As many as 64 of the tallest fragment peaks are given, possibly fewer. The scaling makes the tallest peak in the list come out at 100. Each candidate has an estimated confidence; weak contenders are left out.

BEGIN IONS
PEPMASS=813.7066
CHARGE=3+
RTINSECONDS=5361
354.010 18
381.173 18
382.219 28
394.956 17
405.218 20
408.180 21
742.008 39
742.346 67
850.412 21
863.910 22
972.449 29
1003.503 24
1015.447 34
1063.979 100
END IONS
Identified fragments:
- y6++, 382.219
- y19+++, 742.008
- y19+++ isotope, 742.346
- y14++, 863.910
- y17++, 1015.447
- y18++, 1063.979
Peptide matches:
#1 ASGPPSSETQEEFVDDFRVGER, probability 0.60
Measured neutral mass: 2438.098 Da

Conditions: Source species: Mus musculus. Proteins were cut into peptides with trypsin. Spectra were acquired by HCD fragmentation; the instrument was Orbitrap Exploris 480.